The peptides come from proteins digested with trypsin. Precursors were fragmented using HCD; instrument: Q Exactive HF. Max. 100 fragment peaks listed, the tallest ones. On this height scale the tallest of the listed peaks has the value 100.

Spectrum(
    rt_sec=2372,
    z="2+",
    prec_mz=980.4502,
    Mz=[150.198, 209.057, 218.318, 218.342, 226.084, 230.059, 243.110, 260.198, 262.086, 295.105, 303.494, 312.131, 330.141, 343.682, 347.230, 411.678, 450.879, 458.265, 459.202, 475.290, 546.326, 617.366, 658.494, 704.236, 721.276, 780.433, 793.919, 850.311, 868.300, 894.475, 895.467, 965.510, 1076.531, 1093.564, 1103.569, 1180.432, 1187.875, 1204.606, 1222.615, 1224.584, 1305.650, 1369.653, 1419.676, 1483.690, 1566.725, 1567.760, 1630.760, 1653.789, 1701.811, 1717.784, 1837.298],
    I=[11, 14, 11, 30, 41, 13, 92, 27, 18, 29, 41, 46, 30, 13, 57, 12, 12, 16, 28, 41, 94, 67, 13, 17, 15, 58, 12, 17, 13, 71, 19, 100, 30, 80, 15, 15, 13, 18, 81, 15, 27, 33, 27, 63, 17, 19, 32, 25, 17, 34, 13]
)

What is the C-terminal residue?
Residue: lysine (K).

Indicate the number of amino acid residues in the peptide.
17 residues long.

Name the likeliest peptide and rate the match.
NQSFNM[+15.9949]EQANYAAQSLK [confident]

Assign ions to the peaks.
226.084 b2-17, 243.110 b2, 260.198 y2, 262.086 int(NM[+15.9949]), 312.131 b3-18, 330.141 b3, 347.230 y3, 458.265 y4-17, 459.202 b4-18, 475.290 y4, 546.326 y5, 617.366 y6, 780.433 y7, 850.311 b7-17, 894.475 y8, 965.510 y9, 1076.531 y10-17, 1093.564 y10, 1204.606 y11-18, 1222.615 y11, 1305.650 y12-64, 1369.653 y12, 1483.690 y13, 1630.760 y14, 1653.789 y15-64, 1717.784 y15

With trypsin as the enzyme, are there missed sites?
No site was missed.

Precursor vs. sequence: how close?
Error +3.4 ppm vs. calculated m/z 980.4469.

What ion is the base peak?
m/z: 965.510 | Ion: y9 | Description: the last 9 residues (ANYAAQSLK), charge 1+

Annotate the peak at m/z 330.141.
mz=330.141; ion=b3; description=the first 3 residues (NQS), charge 1+